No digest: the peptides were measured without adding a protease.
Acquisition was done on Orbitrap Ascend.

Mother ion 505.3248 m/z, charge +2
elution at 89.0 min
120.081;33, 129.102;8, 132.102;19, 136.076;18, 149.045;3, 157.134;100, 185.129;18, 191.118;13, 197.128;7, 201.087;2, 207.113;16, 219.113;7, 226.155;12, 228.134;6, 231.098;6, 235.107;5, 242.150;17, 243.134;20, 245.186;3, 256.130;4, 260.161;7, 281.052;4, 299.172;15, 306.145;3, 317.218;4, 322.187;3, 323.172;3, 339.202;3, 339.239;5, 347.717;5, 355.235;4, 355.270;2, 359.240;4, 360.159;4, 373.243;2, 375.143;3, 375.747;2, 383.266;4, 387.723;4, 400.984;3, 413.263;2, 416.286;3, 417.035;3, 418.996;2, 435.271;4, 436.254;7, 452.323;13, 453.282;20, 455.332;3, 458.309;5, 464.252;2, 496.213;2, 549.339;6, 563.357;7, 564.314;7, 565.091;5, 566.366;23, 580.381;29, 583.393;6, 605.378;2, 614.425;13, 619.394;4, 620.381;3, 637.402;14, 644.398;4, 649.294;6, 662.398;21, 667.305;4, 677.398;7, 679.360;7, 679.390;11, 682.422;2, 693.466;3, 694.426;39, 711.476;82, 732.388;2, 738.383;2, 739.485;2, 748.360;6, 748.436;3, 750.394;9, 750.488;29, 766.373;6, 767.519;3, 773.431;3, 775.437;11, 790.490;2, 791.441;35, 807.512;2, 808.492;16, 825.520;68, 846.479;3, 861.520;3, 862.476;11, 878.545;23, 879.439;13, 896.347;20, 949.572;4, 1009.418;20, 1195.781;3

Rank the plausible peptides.
1) AINPKLLQL [99%]

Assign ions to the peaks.
y1: 132.10
y2: 260.16
y3: 373.24
y5: 614.43
y6: 711.48
y7: 825.52
y7²⁺: 413.26
b2: 185.13
b3: 299.17
b6: 637.40
b7: 750.49
b7²⁺: 375.75
b8: 878.55
y2-H2O: 242.15
y2-NH3: 243.13
y3-H2O: 355.24
y7-NH3: 808.49
b6-H2O: 619.39
b6-NH3: 620.38
b8-NH3: 861.52
a2: 157.13
int(PK): 226.16
int(IN): 228.13
int(PKL): 339.24
int(KLL): 355.27
int(PKLL): 452.32
int(INPK): 453.28
int(PKLLQ): 580.38
Probably co-isolated: YAMDIVKGL, charge 2, m/z 505.27; its peaks: b2 235.11, y3 317.22, y4 416.29, y6 644.40, y7 775.44, y8 846.48